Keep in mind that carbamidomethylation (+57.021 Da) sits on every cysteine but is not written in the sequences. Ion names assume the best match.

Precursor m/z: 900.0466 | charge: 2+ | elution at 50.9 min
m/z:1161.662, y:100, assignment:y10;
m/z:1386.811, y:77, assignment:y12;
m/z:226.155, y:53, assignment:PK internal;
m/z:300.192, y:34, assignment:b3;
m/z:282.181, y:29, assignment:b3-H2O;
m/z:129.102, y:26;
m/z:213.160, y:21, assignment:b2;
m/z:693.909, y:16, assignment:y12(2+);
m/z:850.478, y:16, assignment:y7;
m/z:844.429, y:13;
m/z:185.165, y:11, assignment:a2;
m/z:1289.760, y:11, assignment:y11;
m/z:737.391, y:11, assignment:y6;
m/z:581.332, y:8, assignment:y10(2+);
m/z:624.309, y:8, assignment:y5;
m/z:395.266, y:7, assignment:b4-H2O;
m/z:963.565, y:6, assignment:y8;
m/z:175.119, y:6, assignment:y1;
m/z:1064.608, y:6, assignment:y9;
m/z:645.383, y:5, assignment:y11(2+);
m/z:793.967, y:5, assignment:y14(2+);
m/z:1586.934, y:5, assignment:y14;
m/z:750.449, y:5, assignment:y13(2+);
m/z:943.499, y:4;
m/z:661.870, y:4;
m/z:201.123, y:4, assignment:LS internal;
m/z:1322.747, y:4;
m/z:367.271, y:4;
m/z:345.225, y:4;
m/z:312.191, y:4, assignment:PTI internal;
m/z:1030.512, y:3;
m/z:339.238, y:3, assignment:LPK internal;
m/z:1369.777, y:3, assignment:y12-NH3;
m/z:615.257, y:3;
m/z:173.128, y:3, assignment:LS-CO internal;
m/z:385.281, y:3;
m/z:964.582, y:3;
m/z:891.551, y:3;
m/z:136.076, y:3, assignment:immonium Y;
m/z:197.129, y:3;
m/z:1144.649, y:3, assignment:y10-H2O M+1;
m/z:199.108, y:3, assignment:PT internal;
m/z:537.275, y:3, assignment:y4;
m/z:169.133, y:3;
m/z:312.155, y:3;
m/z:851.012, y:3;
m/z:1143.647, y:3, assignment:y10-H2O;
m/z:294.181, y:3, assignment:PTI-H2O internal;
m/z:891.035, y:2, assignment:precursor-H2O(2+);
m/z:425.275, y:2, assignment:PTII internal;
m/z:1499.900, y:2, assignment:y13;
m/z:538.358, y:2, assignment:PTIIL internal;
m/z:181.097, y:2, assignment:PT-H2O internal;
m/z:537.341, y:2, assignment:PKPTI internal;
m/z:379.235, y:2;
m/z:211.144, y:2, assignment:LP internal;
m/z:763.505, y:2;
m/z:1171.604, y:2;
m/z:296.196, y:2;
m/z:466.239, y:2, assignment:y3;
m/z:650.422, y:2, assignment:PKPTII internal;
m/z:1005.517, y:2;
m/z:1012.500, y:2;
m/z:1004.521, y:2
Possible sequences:
* VLSLPKPTIILSAYQR [99%]
Molecular formula: C84H143N21O22 | Precursor error: +3.9 ppm | Matched intensity: 83% | Backbone bonds with an ion: 13 of 15 | Protein match: Nuclear pore complex protein Nup88 (NUP88, Q99567) | Location: 696-711 | Protein's organism: Homo sapiens | Observed mass: 1798.079 Da | Order not shown by the fragments: V1-L2, Y14-Q15

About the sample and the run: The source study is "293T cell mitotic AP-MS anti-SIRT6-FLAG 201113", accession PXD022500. The sample was sourced from Homo sapiens. Experimental condition: strain: HEK293T; material: cells; treatment: paclitaxel (mitotic arrest); time: mitosis; medium: DMEM with 10% fetal bovine serum; extract: anti-FLAG immunoprecipitation, in-gel digest. The sample was digested using trypsin. Setup: Q Exactive HF, HCD.